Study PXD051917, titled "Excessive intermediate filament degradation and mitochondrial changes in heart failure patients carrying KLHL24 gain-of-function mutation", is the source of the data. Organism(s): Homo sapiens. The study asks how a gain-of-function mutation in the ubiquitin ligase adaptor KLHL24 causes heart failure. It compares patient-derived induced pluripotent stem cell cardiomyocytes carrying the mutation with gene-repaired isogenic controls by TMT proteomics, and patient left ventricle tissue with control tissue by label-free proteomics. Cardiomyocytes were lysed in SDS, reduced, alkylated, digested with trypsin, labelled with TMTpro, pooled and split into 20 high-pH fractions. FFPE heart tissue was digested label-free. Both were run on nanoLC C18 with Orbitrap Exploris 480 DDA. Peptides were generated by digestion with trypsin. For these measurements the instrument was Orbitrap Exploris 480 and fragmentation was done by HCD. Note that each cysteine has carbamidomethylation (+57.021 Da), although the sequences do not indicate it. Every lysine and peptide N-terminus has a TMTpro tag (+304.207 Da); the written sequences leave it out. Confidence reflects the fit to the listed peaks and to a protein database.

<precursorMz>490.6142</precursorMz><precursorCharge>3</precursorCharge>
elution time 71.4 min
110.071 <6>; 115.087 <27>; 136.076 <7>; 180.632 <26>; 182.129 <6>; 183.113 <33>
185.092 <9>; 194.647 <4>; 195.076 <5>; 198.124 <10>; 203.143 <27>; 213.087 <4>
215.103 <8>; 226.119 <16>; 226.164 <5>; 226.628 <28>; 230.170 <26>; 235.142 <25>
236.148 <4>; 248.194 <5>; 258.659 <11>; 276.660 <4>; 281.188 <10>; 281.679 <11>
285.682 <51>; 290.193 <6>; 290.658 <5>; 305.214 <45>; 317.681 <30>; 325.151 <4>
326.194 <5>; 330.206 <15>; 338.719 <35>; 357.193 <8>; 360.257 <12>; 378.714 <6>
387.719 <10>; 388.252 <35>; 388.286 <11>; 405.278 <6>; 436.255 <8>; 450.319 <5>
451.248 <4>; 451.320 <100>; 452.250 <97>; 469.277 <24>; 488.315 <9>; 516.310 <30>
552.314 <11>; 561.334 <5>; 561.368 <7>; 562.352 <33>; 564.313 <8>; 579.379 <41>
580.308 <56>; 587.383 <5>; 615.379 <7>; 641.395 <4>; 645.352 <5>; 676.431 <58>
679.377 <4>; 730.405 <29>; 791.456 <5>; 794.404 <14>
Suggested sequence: M(ox)QVDPQK
Estimated probability: 99%
Runners-up: nothing close
Modifications: oxidation on M1
Calculated monoisotopic mass: 1468.8205 Da
Precursor mass error: +0.2 ppm
Backbone bonds with an ion: 6 of 6
Protein: Solute carrier family 25 member 3 (SLC25A3, Q00325)
Location: 93-99
Organism: Homo sapiens
Assigned peaks:
y1 +K	451.32
y1^2+	226.16
y2 +Q	579.38
y2^2+	290.19
y3 +P	676.43
y3^2+	338.72
y4 +D	791.46
b1 +M(ox)	452.25
b2 +Q	580.31
b3 +V	679.38
b4 +D	794.40
y2-H2O	561.37
y2-NH3	562.35
y2-NH3^2+	281.68
y3-NH3^2+	330.21
y4-NH3^2+	387.72
b2-CH4SO	516.31
b3-CH4SO	615.38
b4-CH4SO	730.41
a2	552.31
int DP-CO	185.09
int PQ-CO	198.12
int DP	213.09
int VD	215.10
int PQ	226.12
tag ion	305.21